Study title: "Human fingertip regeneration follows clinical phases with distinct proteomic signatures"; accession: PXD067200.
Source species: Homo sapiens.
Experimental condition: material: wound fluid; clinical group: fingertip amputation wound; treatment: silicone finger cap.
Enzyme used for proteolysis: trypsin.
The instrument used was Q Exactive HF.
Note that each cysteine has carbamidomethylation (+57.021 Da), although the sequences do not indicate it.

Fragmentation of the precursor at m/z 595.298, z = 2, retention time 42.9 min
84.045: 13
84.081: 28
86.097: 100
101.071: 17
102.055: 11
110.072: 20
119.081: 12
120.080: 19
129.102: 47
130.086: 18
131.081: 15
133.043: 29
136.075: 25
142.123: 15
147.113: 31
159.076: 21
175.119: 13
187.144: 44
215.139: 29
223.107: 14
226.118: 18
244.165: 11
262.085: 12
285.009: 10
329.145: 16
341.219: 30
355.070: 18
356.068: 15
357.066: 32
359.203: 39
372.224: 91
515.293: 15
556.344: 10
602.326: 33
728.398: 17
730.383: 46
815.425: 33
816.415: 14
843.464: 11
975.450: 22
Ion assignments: 372.224 [y3], 556.344 [y5], 728.398 [y7], 815.425 [y8], 975.450 [y9], 215.139 [b2], 187.144 [a2], 84.045 [imm Q-NH3], 84.081 [imm K-NH3], 86.097 [imm L/I], 101.071 [imm Q], 133.043 [imm C(cam)]
Match: ITCSGDALPKQ, 0.99
Molecular formula: C49H84N14O18S; Monoisotopic mass: 1188.5809 Da; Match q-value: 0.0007; Species: Homo sapiens; Measured neutral mass: 1188.581 Da; Order taken from the database: I1-T2, G5-D6, A7-L8, P9-Q11